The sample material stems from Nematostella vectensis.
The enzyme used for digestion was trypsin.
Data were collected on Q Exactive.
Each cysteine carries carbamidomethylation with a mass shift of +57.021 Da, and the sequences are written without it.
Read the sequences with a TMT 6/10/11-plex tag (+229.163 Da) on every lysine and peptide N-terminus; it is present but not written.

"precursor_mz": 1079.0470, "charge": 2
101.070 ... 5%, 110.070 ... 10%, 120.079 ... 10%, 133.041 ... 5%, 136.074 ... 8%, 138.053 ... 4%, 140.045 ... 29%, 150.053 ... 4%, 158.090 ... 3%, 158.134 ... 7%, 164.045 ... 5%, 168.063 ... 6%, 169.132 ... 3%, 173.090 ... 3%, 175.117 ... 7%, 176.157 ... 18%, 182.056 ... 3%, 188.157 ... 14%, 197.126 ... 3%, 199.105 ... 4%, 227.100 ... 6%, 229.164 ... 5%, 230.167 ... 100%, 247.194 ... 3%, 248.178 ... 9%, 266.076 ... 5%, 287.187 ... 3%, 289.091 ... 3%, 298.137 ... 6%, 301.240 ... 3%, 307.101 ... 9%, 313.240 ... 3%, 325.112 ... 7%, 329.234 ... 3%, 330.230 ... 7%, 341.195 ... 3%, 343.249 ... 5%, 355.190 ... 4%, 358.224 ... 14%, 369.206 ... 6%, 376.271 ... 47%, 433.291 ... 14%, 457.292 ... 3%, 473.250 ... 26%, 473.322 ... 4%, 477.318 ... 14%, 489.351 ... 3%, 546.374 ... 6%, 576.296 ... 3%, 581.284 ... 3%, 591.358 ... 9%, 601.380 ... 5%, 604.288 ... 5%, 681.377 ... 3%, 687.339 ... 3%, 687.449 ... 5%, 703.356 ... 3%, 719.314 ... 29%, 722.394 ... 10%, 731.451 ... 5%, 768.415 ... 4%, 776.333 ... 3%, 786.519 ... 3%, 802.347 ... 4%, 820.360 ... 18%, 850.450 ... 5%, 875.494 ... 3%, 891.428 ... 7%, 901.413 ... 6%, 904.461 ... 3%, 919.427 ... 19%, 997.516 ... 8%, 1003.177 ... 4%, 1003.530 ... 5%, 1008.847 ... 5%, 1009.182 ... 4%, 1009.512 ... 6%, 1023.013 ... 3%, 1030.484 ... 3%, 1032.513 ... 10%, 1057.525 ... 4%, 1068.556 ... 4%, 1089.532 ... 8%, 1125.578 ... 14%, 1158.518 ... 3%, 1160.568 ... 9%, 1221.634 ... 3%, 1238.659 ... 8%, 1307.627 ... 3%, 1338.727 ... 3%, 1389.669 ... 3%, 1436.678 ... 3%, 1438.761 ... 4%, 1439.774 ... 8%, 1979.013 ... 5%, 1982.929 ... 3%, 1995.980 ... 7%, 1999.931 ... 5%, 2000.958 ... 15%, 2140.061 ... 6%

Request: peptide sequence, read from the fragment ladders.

Charge 2+ and m/z 1079.0470 put the neutral mass of the precursor at 2156.079 Da.

With water plus a proton (19.018) as the starting point, the y ladder from the C-terminus reads:
y1 376.271: +357.253 = K(+229.16)
y2 477.318: +101.047 = T
y3 591.358: +114.040 = N
y4 722.394: +131.036 = M
y5 850.450: +128.056 = Q
y6 997.516: +147.066 = F
y7 1068.556: +71.040 = A
y8 1125.578: +57.022 = G
y9 1238.659: +113.081 = L/I
y11 1438.761: +200.102 = a gap that could be L/I + S, or T + V
Step from the last y ion to MH+: 718.33 = residues left unassigned

Start at 1.007 (a proton) and follow the b series from the N-terminus:
b1 358.224: +357.217 = Q with the terminal +229.16
b2 473.250: +115.026 = D
b3 604.288: +131.038 = M
b4 719.314: +115.026 = D
b5 820.360: +101.046 = T
b6 919.427: +99.067 = V
b7 1032.513: +113.086 = L/I
b8 1089.532: +57.019 = G
b9 1160.568: +71.036 = A
b10 1307.627: +147.059 = F

Match: QDMDTVIGAFQMNTK, calculated mass 2156.101 Da. Caveat: nothing in these steps tells L from I.

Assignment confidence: 99%
Fragment ions:
whole tag: 230.17
y1: 376.27
b4: 719.31
b2: 473.25
b6: 919.43
b5: 820.36
b1: 358.22
y8: 1125.58
y2: 477.32
b7: 1032.51
y4: 722.39
immonium F: 120.08
y3: 591.36
b9: 1160.57
y9: 1238.66
y6: 997.52
b8: 1089.53
a1: 330.23
y14-18^2: 891.43
b6-18: 901.41
b3: 604.29
y5: 850.45
immonium Q: 101.07
y11: 1438.76
y7: 1068.56
b5-18: 802.35
a3: 576.30
b10: 1307.63
y9-17: 1221.63